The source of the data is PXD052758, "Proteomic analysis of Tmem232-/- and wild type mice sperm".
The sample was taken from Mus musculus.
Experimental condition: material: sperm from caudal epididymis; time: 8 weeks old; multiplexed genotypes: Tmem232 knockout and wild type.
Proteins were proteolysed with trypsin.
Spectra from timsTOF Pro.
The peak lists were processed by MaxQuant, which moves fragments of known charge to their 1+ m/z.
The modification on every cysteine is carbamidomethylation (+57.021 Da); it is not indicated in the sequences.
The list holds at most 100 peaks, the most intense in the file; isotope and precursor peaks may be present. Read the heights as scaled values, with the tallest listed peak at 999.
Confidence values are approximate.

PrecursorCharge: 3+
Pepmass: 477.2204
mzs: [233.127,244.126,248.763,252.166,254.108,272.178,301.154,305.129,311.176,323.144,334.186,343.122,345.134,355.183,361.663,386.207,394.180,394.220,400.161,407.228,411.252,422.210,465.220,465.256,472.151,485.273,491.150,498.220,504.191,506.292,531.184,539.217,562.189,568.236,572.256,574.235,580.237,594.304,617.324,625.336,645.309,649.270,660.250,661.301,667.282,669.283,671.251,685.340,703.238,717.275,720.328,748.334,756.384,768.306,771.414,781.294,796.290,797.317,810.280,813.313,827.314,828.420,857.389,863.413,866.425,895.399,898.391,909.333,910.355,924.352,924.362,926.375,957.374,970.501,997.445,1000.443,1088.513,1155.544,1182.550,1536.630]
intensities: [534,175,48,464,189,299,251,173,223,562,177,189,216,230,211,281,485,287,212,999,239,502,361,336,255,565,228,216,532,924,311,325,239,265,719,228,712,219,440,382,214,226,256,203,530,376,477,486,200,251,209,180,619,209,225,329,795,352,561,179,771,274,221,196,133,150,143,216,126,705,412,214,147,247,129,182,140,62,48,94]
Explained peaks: 407.228 y3+ +PYK, 506.292 y4+ +V, 771.414 y6+ +HQ, 386.207 y6++, 828.420 y7+ +G, 970.501 y9+ +AA, 531.184 b5+, 796.290 b8+ +AGH, 924.362 b9+ +Q, 617.324 y5-NH3+, 1155.544 y11-NH3+, 768.306 a8+
Interpretation: PCSDAAGHQVPYK (99%)
Modified residues: only the fixed ones | Molecular formula: C61H92N18O20S | Error: -4.4 ppm | Intensity explained: 20% | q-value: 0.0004 | Measured neutral mass: 1428.639 Da | Termini: one end was not made by the enzyme | Residues whose order the peaks leave open: P1-D4, P11-K13